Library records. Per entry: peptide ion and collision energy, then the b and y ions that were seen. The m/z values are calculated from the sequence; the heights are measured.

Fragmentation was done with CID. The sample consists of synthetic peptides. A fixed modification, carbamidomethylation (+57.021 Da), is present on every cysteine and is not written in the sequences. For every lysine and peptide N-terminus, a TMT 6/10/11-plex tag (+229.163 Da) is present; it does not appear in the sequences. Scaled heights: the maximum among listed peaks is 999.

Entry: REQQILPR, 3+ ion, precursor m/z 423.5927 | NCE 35
	175.119[130] <y1>
	193.639[50] <b1^2>
	249.674[10] <y4^2>
	258.161[80] <b2^2>
	272.172[270] <y2>
	313.703[110] <y5^2>
	322.190[120] <b3^2>
	377.732[80] <y6^2>
	385.256[420] <y3>
	386.271[350] <b1>
	442.761[310] <b5^2>
	498.340[460] <y4>
	499.303[999] <b6^2>
	515.314[70] <b2>
	547.830[140] <b7^2>
	626.398[170] <y5>
	643.372[20] <b3>
	754.457[120] <y6>
	771.431[10] <b4>
	883.500[10] <y7>
	884.515[30] <b5>
	997.599[10] <b6>

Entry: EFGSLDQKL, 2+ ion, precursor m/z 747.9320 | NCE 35
	359.213[180] <b1>
	489.360[70] <y2>
	506.281[110] <b2>
	563.303[70] <b3>
	617.418[879] <y3>
	650.335[90] <b4>
	682.385[539] <b8^2>
	732.445[130] <y4>
	763.419[60] <b5>
	845.529[60] <y5>
	878.446[999] <b6>
	932.561[60] <y6>
	989.583[170] <y7>
	1006.504[50] <b7>
	1136.651[210] <y8>

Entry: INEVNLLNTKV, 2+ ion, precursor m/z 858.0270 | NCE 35
	343.254[220] <b1>
	457.297[140] <b2>
	458.805[80] <y6^2>
	475.344[110] <y2>
	515.827[110] <y7^2>
	576.392[140] <y3>
	586.340[420] <b3>
	629.882[30] <y9^2>
	685.408[270] <b4>
	686.904[70] <y10^2>
	690.435[280] <y4>
	799.451[999] <b5>
	803.519[809] <y5>
	912.535[230] <b6>
	916.603[120] <y6>
	1025.619[140] <b7>
	1030.646[220] <y7>
	1129.714[150] <y8>
	1139.662[50] <b8>
	1240.710[40] <b9>
	1258.757[60] <y9>
	1372.800[40] <y10>

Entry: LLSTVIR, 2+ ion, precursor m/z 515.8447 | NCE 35
	175.119[390] <y1>
	288.203[30] <y2>
	343.254[310] <b1>
	344.721[30] <y6^2>
	387.271[30] <y3>
	456.338[190] <b2>
	488.319[60] <y4>
	543.370[80] <b3>
	575.351[220] <y5>
	644.418[330] <b4>
	688.435[519] <y6>
	743.486[999] <b5>
	856.570[559] <b6>

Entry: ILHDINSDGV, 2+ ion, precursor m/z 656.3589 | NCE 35
	343.254[30] <b1>
	377.167[20] <y4>
	411.258[80] <b5^2>
	456.338[60] <b2>
	468.279[190] <b6^2>
	491.210[70] <y5>
	511.795[160] <b7^2>
	569.309[999] <b8^2>
	593.397[110] <b3>
	597.819[589] <b9^2>
	604.294[40] <y6>
	708.424[130] <b4>
	719.321[20] <y7>
	821.508[220] <b5>
	856.380[30] <y8>
	935.551[80] <b6>
	969.464[20] <y9>
	1022.583[10] <b7>

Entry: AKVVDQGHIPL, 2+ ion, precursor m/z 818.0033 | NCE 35
	486.318[20] <b5^2>
	647.388[509] <b8^2>
	664.378[10] <y6>
	703.930[999] <b9^2>
	752.456[20] <b10^2>
	971.629[60] <b5>
	1406.852[10] <b9>

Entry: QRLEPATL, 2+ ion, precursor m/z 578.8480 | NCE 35
	233.150[170] <y2>
	358.229[60] <b1>
	378.732[999] <b4^2>
	401.239[230] <y4>
	427.258[120] <b5^2>
	462.777[400] <b6^2>
	513.301[739] <b7^2>
	514.330[130] <b2>
	530.282[20] <y5>
	627.414[100] <b3>
	756.457[639] <b4>
	799.467[60] <y7>
	924.546[240] <b6>
	1025.594[40] <b7>

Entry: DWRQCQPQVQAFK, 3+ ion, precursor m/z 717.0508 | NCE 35
	344.192[50] <b3^2>
	345.197[410] <b1>
	376.276[280] <y1>
	408.222[30] <b4^2>
	475.287[30] <y6^2>
	488.237[80] <b5^2>
	523.344[310] <y2>
	531.276[30] <b2>
	552.266[260] <b6^2>
	587.843[30] <y8^2>
	594.381[380] <y3>
	600.793[70] <b7^2>
	664.822[979] <b8^2>
	667.858[50] <y9^2>
	687.378[280] <b3>
	722.440[120] <y4>
	778.385[420] <b10^2>
	809.938[70] <y11^2>
	813.904[250] <b11^2>
	815.436[120] <b4>
	821.508[240] <y5>
	887.438[170] <b12^2>
	902.978[999] <y12^2>
	949.567[50] <y6>
	975.467[60] <b5>
	1046.620[170] <y7>
	1103.525[140] <b6>
	1174.678[20] <y8>
	1328.637[20] <b8>
	1427.705[20] <b9>